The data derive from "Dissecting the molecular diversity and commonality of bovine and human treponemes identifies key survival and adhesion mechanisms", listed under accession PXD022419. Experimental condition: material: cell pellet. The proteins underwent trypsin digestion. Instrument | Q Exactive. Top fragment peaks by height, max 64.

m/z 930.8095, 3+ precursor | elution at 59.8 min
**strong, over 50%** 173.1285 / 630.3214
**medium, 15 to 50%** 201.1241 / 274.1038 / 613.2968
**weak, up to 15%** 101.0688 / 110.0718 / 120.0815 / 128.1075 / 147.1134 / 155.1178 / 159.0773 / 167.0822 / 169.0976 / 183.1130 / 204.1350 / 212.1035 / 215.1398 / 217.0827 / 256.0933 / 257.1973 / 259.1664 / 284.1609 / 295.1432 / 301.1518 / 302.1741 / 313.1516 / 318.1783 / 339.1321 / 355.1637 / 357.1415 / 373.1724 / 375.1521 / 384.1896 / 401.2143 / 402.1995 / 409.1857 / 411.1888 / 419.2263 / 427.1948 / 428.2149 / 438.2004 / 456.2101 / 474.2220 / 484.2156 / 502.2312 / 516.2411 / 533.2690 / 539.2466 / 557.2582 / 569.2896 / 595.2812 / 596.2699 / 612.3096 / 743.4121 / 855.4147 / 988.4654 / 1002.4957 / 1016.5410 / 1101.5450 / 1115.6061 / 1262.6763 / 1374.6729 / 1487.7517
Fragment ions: 110.0718 immonium H, 120.0815 immonium F, 147.1134 y1, 159.0773 internal TG, 173.1285 a2, 183.1130 b2-H2O, 201.1241 b2, 204.1350 y2, 212.1035 internal PN, 217.0827 internal DT, 256.0933 internal TGD-H2O, 274.1038 internal TGD, 284.1609 b3-H2O, 295.1432 internal FF, 301.1518 y3-NH3, 302.1741 b3, 313.1516 internal PNT, 318.1783 y3, 373.1724 internal VTGD, 375.1521 internal TGDT, 401.2143 y4-H2O, 402.1995 y4-NH3, 419.2263 y4, 427.1948 internal PNTN, 456.2101 b5-H2O, 474.2220 b5, 484.2156 internal PNTNG, 516.2411 y5-NH3, 533.2690 y5, 557.2582 b6-H2O, 612.3096 y6-H2O, 613.2968 y6-NH3, 630.3214 y6, 743.4121 y7, 1002.4957 y18++, 1016.5410 y10, 1115.6061 y11, 1262.6763 y12
ID: TVTGDTVLNNQTHFFVSSVIPNTNGK
Assignment confidence: very high
Next best: none in contention
Mods: none
Calculated monoisotopic mass: 2789.3984 Da
Bonds covered: 14 of 25
Order taken from the database: T1-V2, G4-D5, T6-L8, N9-F14, S17-V19